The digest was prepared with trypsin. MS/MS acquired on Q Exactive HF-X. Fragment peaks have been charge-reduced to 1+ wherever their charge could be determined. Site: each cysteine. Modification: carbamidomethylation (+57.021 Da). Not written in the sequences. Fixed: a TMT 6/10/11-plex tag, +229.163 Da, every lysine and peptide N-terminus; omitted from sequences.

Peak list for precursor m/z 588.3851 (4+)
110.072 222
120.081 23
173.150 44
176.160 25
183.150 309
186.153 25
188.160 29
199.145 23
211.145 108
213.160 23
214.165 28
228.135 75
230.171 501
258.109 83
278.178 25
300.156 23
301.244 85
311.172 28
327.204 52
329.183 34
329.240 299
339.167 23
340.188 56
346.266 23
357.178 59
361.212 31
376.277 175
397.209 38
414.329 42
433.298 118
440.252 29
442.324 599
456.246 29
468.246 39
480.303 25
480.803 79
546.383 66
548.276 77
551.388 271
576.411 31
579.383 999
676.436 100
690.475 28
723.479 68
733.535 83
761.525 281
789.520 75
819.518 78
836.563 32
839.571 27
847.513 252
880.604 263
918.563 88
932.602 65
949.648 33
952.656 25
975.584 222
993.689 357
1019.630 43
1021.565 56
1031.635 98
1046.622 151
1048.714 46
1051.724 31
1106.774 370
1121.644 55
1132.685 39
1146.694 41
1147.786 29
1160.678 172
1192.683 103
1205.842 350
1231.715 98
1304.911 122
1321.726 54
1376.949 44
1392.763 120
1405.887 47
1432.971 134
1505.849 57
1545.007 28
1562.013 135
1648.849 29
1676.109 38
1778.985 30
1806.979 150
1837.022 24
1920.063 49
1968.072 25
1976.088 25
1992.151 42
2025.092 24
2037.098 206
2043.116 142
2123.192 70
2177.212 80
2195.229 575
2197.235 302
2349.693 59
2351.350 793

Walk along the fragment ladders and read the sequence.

With a charge of 4+, the precursor at m/z 588.3851 amounts to 2349.511 Da as a neutral molecule.

In the y series, reading runs from the C-terminus and begins at water plus a proton (19.018):
y1 376.277: +357.259 = K(+229.16)
y2 733.535: +357.258 = K(+229.16)
y3 880.604: +147.069 = F
y4 993.689: +113.085 = L/I
y5 1106.774: +113.085 = L/I
y6 1205.842: +99.068 = V
y7 1304.911: +99.069 = V
y? 1432.971: +128.060 = a gap (could be Q, or A + G, in either order)
y? 1562.013: +129.042 = E
Step from the final y ion to the whole peptide (MH+): 788.51 = a gap (residues unknown)

b series from the N-terminal end, starting value H+ (1.007):
b1 329.240: +328.233 = V with the terminal +229.16
b2 442.324: +113.084 = L/I
b3 579.383: +137.059 = H
b4 676.436: +97.053 = P
b5 789.520: +113.084 = L/I
b6 918.563: +129.043 = E
b7 975.584: +57.021 = G
b8 1046.622: +71.038 = A

Assigned peptide VLHPLEGAVVIIFKK, theoretical mass 2349.512 Da. The steps do not tell L from I, so the letters chosen there are not shown by the ladders.

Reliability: secure, 99%
Ion assignments: 110.072 = immonium H; 120.081 = immonium F; 183.150 = int. PL-CO; 199.145 = int. VV; 211.145 = int. PL; 213.160 = int. VI; 228.135 = int. GAV; 230.171 = cleaved tag; 258.109 = int. EGA; 300.156 = int. LEG; 301.244 = a1; 327.204 = int. GAVV; 329.240 = b1; 340.188 = int. PLE; 357.178 = int. EGAV; 376.277 = y1; 397.209 = int. PLEG; 414.329 = a2; 442.324 = b2; 468.246 = int. PLEGA; 551.388 = a3; 579.383 = b3; 676.436 = b4; 733.535 = y2; 761.525 = a5; 789.520 = b5; 880.604 = y3; 918.563 = b6; 975.584 = b7; 993.689 = y4; 1046.622 = b8; 1106.774 = y5; 1205.842 = y6; 1304.911 = y7; 1432.971 = y9; 1562.013 = y10